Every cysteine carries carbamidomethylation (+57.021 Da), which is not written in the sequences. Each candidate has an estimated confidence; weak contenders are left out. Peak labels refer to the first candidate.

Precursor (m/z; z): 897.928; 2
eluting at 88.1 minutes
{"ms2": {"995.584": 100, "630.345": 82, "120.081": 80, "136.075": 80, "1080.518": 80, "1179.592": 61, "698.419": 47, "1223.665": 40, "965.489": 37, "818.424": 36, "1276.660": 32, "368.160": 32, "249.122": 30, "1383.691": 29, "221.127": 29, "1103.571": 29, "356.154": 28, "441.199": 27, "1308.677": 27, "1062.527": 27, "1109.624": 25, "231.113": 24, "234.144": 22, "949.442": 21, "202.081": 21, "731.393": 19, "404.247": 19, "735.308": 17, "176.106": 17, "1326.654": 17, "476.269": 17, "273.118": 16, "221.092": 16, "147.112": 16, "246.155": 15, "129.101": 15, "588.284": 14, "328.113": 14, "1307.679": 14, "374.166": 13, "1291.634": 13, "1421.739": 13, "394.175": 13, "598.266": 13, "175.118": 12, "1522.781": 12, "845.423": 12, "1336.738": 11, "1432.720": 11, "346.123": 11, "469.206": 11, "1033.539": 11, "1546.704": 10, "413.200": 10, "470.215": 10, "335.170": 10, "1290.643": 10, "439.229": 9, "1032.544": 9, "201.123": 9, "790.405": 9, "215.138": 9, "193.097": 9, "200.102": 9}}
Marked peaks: y1 +K (147.112); y2 +S (234.144); y4 +GL (404.247); y6 +PE (630.345); y7 +T (731.393); y8 +S (818.424); y9 +F (965.489); y10 +D (1080.518); y11 +V (1179.592); y12 +F (1326.654); y13 +G (1383.691); b2 +FT (249.122); b4 +YG (469.206); y1-H2O (129.101); b2-H2O (231.113); b3-H2O (394.175); b5-H2O (598.266); a2 (221.127); int YG-CO (193.097); int LS (201.123); int YG (221.092); int YGF (368.160); Imm-F (120.081); Imm-Y (136.075)
Suggested sequence: FTYGFVDFSTPEGLSK
Certainty: fairly confident, 90%
Chemical formula: C85H119N17O26
Backbone bonds with an ion: 12 of 15
Observed mass: 1793.841 Da
Order not shown by the fragments: F1-T2, P11-E12, G13-L14
Probably mixed in: NSATIQFQTLDVTLDK (2+, m/z 897.47): b2 (202.081); b3 (273.118); b4 (374.166); y4 (476.269); y11 (1307.679)

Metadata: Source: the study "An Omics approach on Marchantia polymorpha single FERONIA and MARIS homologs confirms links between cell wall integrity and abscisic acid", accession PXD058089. Derived from Marchantia polymorpha. Recorded for this sample: run type: fraction series; material: thallus with rhizoids; pooled conditions: Tak-1, Tak-2, Mpfer-1, Mpmri-1; extract: strong cation exchange fractionation; fraction: SCX fraction 6. Proteolysis: trypsin. Tandem mass spectra were obtained on Q Exactive Plus by means of HCD fragmentation.